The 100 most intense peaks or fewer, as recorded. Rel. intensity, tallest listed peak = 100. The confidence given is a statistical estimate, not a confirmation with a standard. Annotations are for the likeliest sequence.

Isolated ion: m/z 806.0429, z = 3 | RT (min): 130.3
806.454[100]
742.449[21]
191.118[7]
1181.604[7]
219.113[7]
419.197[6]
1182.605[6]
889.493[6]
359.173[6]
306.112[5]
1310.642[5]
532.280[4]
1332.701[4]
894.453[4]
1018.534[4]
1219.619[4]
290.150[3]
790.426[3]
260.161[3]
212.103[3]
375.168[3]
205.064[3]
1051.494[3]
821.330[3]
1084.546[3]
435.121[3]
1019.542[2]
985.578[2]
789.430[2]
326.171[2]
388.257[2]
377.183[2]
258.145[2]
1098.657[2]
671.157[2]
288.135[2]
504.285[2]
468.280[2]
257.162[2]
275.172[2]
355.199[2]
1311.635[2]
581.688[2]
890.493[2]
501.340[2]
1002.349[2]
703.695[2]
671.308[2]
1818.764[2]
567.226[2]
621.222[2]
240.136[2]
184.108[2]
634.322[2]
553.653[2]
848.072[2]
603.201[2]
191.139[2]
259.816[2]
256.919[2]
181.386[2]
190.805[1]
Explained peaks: 260.161 [y2] | 634.322 [y5] | 790.426 [y6] | 889.493 [y7] | 1018.534 [y8] | 1181.604 [y9] | 1310.642 [y10] | 219.113 [b2] | 290.150 [b3] | 377.183 [b4] | 359.173 [b4-18] | 191.118 [a2] | 240.136 [int. ASV-18] | 258.145 [int. ASV] | 326.171 [int. PVE] | 375.168 [int. PNY] | 435.121 [int. GM[Oxidation]DD] | 890.493 [y7 iso1] | 1019.542 [y8 iso1] | 1182.605 [y9 iso1] | 1311.635 [y10 iso1]
Top hit: AFASVGM[Oxidation]DDPVEYEVRPNYLQ [very strong, 99%]
Modifications: oxidation on M7
Formula: C107H158N26O36S
Precursor error: +0.7 ppm
Bond coverage: 10 of 20
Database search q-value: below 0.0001
Taxon: Chlorobaculum tepidum
Neutral mass: 2415.107 Da

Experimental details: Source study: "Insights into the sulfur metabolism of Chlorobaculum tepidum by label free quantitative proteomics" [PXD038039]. The material is from Chlorobaculum tepidum TLS. Recorded for this sample: material: whole cell lysate; time: 40 hours post incubation. Proteins were digested with trypsin. Tandem mass spectra were obtained by HCD.